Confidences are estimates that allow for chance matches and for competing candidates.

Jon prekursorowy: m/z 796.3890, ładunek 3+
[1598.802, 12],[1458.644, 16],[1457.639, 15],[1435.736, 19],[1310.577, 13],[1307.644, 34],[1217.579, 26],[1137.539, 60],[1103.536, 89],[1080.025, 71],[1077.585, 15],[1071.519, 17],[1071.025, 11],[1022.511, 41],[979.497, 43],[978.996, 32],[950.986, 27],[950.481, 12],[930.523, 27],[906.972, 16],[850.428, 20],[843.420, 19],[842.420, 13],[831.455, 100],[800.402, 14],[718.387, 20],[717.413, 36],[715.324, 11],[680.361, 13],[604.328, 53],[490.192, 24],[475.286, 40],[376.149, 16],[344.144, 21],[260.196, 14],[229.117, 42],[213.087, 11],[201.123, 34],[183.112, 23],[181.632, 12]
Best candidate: LDDSGSLTYKDDFVNLESQLK - 99%
Modifications: none; Formula: C104H163N25O39; Calculated mass: 2386.1540 Da; Bonds covered: 17 of 20; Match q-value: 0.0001; Protein match: Probable 1,3-beta-glucanosyltransferase GAS3 (GAS3, Q03655); Location: 329-349; Taxon: Saccharomyces cerevisiae; Precursor neutral mass: 2386.145 Da; Order not shown by the fragments: S18-Q19, L20-K21
Peak identities: 201.123 is a2, 229.117 is b2, 260.196 is y2, 344.144 is b3, 475.286 is y4, 604.328 is y5, 717.413 is y6, 831.455 is y7, 850.428 is y14 2+, 906.972 is y15 2+, 930.523 is y8, 950.481 is y16 2+, 950.986 is y16 2+ iso1, 978.996 is y17 2+, 979.497 is y17 2+ iso1, 1022.511 is y18 2+, 1071.025 is y19-H2O 2+, 1071.519 is y19-NH3 2+, 1077.585 is y9, 1080.025 is y19 2+, 1137.539 is y20 2+, 1307.644 is y11, 1310.577 is b12, 1435.736 is y12, 1457.639 is b13, 1458.644 is b13 iso1, 1598.802 is y13
Apparently also in the isolation window: DPYNPYYLDFASK/2 at m/z 796.87, with 213.087 is b2, 376.149 is b3, 490.192 is b4, 680.361 is y6, 843.420 is y7, 1103.536 is y9, 1217.579 is y10

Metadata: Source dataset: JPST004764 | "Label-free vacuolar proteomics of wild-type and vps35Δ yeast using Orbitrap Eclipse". Sample: Saccharomyces cerevisiae. Recorded for this sample: strain: BY4741; material: isolated vacuoles; genotype: vps35 deletion; time: stationary phase. Cleaved with trypsin. Spectra from Orbitrap Eclipse, fragmentation method HCD.